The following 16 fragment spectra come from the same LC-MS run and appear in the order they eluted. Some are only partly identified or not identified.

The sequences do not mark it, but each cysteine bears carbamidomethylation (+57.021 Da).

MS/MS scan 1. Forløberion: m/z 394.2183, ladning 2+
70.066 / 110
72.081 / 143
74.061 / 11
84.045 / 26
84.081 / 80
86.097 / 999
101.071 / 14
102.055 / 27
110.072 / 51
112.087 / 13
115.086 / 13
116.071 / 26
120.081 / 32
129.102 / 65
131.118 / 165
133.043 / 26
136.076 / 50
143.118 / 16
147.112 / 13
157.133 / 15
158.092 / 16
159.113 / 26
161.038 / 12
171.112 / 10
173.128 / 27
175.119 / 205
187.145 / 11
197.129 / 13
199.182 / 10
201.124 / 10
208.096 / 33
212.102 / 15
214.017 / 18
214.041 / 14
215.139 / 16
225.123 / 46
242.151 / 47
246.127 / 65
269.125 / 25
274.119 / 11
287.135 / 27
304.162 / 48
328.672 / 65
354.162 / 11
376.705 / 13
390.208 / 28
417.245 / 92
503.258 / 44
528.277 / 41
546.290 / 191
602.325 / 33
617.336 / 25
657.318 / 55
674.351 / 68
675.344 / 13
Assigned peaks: 84.045 (immonium E-H2O) | 86.097 (immonium L/I) | 101.071 (a_2) | 102.055 (immonium E) | 112.087 (immonium R-NH3) | 158.092 (y_1-NH3) | 175.119 (y_1) | 242.151 (b_3) | 287.135 (y_2-NH3) | 304.162 (y_2) | 417.245 (y_3) | 528.277 (y_4-H2O) | 546.290 (y_4)
Interpretation: GALELER
Est. probability: 0.30
Runners-up: GALEIER (0.30); another sequence or form (0.40)

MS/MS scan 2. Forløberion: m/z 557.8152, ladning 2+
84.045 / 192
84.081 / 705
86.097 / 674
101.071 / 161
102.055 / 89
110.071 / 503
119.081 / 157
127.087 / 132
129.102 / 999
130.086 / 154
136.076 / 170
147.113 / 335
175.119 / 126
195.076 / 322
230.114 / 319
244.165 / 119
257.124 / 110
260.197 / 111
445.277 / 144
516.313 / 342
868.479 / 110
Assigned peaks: 84.045 (immonium Q-NH3) | 84.081 (immonium K-NH3) | 86.097 (immonium L/I) | 101.071 (immonium Q) | 129.102 (y_1-H2O) | 130.086 (y_1-NH3) | 147.113 (y_1) | 230.114 (b_2) | 257.124 (internal AGQ) | 260.197 (y_2) | 445.277 (y_4) | 516.313 (y_5)
Interpretation: TQQQIAGQLK
Est. probability: 0.95
Calculated mass: 1113.6142 Da | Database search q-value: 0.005

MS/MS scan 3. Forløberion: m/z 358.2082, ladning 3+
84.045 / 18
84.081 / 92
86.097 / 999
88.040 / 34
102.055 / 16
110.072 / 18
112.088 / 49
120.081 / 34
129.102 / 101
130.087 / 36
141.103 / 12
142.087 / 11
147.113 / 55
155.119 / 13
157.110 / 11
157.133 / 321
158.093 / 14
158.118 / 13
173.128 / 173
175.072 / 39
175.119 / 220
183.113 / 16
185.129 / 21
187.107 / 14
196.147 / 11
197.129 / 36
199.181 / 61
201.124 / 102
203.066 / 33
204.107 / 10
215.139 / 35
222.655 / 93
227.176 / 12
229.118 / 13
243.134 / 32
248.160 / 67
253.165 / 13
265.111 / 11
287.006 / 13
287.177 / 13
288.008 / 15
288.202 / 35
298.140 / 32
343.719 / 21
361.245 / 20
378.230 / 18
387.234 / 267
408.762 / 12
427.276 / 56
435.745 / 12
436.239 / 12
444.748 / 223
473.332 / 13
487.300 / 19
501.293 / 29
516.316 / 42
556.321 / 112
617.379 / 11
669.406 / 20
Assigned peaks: 84.045 (immonium E-H2O) | 86.097 (immonium L/I) | 88.040 (immonium D) | 102.055 (immonium E) | 112.088 (immonium R-NH3) | 157.133 (a_2) | 158.093 (y_1-NH3) | 173.128 (internal SL-CO) | 175.072 (internal DS-CO) | 175.119 (y_1) | 183.113 (internal SL-H2O) | 185.129 (b_2) | 201.124 (internal SL) | 203.066 (internal DS) | 215.139 (internal LE-CO) | 222.655 (y_3²⁺) | 229.118 (internal LD) | 243.134 (internal LE) | 287.177 (y_4²⁺) | 343.719 (y_5²⁺) | 378.230 (y_6-H2O²⁺) | 387.234 (y_6²⁺) | 427.276 (y_3-NH3) | 435.745 (y_7-H2O²⁺) | 436.239 (y_7-NH3²⁺) | 444.748 (y_7²⁺) | 501.293 (y_8²⁺) | 556.321 (y_4-NH3) | 669.406 (y_5-NH3)
Interpretation: ALDSLELRR
Est. probability: 0.98
Calculated mass: 1071.6037 Da | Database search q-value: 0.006

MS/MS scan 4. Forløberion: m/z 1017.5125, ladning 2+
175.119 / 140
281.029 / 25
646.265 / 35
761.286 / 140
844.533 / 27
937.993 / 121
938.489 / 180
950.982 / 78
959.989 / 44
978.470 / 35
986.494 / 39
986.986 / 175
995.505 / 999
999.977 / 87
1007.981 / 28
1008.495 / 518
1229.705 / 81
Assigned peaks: none
Interpretation: none found

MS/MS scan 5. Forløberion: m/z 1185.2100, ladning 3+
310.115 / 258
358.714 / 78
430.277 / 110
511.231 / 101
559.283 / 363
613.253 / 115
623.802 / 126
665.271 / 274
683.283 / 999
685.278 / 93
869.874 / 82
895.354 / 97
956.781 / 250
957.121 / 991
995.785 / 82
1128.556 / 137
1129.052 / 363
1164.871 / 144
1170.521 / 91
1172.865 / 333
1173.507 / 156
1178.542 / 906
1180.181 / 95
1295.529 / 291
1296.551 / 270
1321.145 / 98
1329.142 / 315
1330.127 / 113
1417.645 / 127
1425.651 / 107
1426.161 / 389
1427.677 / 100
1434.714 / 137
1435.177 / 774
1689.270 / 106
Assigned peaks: none
Interpretation: unknown

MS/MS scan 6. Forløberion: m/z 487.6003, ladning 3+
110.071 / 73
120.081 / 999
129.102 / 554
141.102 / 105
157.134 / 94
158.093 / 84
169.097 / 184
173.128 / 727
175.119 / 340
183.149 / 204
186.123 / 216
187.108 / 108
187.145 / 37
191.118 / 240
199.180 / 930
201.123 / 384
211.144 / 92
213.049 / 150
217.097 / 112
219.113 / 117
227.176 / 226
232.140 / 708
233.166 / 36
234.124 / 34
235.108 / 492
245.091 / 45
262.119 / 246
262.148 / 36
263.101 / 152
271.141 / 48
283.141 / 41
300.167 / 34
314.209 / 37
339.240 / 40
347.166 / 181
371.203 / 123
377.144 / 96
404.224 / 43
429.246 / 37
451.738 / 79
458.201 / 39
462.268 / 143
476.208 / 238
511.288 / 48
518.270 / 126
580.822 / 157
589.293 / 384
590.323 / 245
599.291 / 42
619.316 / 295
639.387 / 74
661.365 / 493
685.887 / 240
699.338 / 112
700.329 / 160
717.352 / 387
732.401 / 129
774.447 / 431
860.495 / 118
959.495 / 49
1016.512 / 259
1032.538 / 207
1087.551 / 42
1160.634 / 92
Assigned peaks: none
Interpretation: not identified

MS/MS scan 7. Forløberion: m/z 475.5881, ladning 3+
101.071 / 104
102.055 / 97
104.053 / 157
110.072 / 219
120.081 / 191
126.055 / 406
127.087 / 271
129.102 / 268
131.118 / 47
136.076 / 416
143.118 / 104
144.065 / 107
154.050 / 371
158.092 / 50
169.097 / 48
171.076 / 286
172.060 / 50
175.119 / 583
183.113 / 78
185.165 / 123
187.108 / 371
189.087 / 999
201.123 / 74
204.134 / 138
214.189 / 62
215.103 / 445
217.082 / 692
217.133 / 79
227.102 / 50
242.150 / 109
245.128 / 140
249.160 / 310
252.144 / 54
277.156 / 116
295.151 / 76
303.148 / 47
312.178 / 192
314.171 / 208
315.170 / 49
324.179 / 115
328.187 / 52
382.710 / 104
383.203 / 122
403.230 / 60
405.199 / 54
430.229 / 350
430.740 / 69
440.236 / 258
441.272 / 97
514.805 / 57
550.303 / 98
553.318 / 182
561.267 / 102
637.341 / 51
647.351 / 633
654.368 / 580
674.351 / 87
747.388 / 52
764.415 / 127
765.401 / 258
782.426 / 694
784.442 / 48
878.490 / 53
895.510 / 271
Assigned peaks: none
Interpretation: no peptide assigned

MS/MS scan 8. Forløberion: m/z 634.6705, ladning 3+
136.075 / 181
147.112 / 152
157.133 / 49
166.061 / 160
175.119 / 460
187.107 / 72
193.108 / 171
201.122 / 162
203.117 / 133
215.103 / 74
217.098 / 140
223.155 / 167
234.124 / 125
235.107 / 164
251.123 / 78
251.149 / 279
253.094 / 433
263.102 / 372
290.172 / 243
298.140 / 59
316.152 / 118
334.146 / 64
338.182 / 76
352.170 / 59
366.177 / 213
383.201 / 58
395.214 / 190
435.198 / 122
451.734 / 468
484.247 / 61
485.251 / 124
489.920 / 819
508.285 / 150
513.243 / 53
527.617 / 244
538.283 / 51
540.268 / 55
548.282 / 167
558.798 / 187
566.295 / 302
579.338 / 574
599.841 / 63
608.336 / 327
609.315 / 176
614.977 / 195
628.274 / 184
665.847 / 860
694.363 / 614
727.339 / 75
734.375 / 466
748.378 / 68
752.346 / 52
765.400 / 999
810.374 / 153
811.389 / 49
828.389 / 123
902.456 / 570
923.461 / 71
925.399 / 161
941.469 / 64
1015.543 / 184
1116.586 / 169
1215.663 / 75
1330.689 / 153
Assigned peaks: none
Interpretation: unassigned

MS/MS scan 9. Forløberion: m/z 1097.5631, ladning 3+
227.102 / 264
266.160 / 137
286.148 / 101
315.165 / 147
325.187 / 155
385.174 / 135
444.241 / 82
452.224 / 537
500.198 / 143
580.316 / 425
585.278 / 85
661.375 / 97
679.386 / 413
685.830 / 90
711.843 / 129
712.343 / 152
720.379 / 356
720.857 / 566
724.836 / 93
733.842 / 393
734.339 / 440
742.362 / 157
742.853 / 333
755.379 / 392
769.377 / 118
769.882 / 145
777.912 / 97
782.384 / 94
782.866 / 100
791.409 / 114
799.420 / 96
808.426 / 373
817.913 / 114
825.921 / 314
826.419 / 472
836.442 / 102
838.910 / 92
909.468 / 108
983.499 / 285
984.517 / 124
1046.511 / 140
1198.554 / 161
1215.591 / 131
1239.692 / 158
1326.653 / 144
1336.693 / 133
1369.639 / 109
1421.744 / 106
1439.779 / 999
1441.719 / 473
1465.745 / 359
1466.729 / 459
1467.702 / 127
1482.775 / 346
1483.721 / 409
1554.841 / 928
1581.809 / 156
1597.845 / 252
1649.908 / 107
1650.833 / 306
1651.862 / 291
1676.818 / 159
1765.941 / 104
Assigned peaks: none
Interpretation: unidentified

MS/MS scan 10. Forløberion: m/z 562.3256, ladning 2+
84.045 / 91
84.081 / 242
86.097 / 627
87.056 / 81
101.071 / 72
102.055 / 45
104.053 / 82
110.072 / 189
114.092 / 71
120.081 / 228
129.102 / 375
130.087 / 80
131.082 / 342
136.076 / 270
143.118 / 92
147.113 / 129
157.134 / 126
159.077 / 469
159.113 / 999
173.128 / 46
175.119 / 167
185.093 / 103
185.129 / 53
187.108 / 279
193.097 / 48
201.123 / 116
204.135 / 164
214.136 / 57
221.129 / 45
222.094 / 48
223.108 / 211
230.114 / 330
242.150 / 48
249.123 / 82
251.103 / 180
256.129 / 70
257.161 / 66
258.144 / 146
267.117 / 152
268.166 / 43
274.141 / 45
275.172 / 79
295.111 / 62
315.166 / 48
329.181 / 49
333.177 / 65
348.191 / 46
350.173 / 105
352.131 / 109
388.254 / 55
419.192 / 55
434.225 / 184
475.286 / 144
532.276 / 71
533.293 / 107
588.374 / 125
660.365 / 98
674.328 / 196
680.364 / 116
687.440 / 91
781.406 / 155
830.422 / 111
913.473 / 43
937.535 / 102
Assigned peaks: 84.081 (immonium K-NH3) | 86.097 (immonium L/I) | 129.102 (y_1-H2O) | 130.087 (y_1-NH3) | 136.076 (immonium Y) | 147.113 (y_1) | 159.113 (a_2) | 187.108 (b_2) | 256.129 (b_3-H2O) | 274.141 (b_3) | 350.173 (internal VSY) | 419.192 (b_4-H2O) | 532.276 (b_5-H2O) | 687.440 (y_6) | 937.535 (y_8)
Interpretation: SVSYIVATRK
Est. probability: 0.40
Runners-up: another sequence or form (0.60)
Further peaks fit a co-eluting peptide: SAALTFVTEGK (2+), giving 159.077 (b_2) | 204.135 (y_2) | 230.114 (b_3) | 333.177 (y_3) | 434.225 (y_4) | 533.293 (y_5) | 680.364 (y_6) | 781.406 (y_7)

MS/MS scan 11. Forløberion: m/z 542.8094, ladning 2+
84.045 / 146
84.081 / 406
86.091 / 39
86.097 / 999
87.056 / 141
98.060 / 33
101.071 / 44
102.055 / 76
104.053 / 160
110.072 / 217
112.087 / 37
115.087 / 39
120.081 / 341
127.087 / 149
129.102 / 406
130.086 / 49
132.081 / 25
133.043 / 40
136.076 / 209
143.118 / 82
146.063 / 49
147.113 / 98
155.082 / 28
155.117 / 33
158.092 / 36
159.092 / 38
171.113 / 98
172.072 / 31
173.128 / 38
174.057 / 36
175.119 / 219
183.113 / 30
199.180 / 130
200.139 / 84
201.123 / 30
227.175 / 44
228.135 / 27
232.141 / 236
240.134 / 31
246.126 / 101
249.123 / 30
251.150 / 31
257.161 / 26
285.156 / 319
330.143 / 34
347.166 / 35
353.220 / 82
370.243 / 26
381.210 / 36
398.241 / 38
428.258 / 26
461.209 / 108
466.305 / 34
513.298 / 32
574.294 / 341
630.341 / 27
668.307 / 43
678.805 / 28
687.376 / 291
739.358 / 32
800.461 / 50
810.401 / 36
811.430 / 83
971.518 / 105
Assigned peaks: none
Interpretation: unknown

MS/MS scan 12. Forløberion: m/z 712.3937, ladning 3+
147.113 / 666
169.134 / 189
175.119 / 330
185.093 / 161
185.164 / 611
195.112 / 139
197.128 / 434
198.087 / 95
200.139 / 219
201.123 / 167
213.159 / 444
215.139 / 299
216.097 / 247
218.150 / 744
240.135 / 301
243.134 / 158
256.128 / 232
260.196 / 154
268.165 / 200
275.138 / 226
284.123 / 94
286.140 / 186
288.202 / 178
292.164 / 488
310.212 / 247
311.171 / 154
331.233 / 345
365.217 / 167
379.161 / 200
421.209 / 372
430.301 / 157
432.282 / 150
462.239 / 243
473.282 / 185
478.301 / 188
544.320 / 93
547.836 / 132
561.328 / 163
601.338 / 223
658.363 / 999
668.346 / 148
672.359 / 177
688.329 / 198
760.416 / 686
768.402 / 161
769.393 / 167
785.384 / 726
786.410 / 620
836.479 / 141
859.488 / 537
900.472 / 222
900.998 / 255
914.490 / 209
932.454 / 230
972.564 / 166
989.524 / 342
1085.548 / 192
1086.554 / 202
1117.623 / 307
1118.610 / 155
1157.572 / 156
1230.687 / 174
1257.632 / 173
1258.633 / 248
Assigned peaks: none
Interpretation: no confident match

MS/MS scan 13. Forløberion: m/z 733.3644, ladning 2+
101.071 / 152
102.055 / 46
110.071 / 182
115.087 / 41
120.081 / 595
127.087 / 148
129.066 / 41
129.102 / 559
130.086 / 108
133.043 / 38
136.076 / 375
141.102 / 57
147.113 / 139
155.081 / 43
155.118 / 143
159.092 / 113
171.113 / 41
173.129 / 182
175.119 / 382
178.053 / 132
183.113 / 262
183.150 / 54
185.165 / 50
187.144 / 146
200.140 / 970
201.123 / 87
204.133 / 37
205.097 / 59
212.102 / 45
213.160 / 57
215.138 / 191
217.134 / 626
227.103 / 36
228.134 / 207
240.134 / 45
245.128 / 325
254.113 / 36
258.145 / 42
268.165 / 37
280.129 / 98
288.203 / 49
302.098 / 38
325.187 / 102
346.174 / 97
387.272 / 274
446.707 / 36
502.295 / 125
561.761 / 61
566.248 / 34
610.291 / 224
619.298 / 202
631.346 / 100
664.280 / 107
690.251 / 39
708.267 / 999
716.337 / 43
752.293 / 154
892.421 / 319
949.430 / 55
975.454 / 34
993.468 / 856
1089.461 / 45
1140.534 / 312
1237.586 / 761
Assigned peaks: none
Interpretation: not identified

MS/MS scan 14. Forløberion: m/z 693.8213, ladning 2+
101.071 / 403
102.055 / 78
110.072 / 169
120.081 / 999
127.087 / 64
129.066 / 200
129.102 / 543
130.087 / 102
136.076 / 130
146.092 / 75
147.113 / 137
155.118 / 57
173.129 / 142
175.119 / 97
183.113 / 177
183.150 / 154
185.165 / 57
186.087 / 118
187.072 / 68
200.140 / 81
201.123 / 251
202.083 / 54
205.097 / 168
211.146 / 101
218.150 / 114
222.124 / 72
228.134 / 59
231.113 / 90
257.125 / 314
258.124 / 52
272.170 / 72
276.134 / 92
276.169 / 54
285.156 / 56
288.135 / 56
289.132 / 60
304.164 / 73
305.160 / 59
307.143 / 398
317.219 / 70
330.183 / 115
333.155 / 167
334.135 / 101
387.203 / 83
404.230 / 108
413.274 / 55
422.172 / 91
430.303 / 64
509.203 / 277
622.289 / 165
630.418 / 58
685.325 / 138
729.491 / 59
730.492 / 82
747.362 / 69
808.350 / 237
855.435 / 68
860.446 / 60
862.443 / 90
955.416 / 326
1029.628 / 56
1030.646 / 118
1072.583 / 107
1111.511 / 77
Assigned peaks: none
Interpretation: unidentified

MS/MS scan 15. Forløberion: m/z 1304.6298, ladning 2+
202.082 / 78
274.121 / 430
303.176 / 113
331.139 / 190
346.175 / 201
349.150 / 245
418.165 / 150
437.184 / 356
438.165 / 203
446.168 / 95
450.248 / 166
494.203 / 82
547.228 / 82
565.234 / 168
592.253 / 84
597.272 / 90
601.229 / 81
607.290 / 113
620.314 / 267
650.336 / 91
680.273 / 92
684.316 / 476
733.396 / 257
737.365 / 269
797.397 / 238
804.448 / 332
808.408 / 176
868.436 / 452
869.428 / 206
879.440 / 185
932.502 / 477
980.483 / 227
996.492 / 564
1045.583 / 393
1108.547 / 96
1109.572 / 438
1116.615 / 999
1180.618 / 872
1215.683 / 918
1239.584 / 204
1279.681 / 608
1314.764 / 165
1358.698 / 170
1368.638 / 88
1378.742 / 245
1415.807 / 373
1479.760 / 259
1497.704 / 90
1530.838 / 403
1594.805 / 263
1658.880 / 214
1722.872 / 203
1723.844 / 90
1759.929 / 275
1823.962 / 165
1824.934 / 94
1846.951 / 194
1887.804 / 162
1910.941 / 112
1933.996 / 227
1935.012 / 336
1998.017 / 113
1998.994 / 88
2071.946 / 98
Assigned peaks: none
Interpretation: not identified

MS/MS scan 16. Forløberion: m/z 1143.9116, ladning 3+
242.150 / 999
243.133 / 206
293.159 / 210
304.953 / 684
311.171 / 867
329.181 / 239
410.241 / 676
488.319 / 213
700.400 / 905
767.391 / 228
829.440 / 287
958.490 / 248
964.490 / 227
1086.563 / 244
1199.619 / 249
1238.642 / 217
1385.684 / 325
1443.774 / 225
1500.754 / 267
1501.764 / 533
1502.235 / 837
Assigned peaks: 242.150 (b_2) | 243.133 (internal LE) | 311.171 (b_3-H2O) | 329.181 (b_3) | 410.241 (b_4-H2O) | 488.319 (y_4) | 700.400 (y_6) | 829.440 (y_7) | 958.490 (y_8) | 1086.563 (y_9) | 1199.619 (y_10) | 1385.684 (y_11) | 1500.754 (y_12) | 1501.764 (y_25²⁺)
Interpretation: QLSVPLQGLEETLQEYTDWLQEEPDKNVK
Est. probability: 0.90
Calculated mass: 3428.6987 Da | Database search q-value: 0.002

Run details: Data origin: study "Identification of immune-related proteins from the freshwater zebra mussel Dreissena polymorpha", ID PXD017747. Sample: Dreissena polymorpha. Peptides were generated by digestion with trypsin. Instrument: Q Exactive HF.